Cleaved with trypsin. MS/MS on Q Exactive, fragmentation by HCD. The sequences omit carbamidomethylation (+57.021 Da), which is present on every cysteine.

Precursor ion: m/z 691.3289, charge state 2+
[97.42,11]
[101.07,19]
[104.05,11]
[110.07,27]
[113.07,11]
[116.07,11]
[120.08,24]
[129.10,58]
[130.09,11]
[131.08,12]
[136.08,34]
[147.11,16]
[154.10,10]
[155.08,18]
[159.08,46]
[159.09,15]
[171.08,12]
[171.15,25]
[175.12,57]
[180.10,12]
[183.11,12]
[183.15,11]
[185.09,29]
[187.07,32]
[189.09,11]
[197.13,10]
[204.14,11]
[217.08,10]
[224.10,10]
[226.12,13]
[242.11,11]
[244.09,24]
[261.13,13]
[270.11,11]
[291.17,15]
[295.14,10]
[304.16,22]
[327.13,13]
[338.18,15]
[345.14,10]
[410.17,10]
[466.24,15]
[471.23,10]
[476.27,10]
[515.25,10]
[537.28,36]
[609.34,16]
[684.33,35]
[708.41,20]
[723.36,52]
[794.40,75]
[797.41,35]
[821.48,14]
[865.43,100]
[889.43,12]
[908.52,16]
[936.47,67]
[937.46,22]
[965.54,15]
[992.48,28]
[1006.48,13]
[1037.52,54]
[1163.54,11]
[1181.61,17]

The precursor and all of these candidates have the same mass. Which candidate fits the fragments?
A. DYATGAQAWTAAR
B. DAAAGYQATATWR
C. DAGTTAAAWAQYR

Candidate C: DAGTTAAAWAQYR. Matched b and y fragment ions: 3 for A, 2 for B and 12 for C.

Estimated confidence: firm, 99%
Peak labels: {"y1": 175.12, "y2": 338.18, "y3": 466.24, "y4": 537.28, "y5": 723.36, "y6": 794.40, "y7": 865.43, "y8": 936.47, "y9": 1037.52, "b2": 187.07, "b3": 244.09, "b4": 345.14, "b4-H2O": 327.13, "a2": 159.08, "imm. Q": 101.07, "imm. Y": 136.08, "imm. W": 159.09}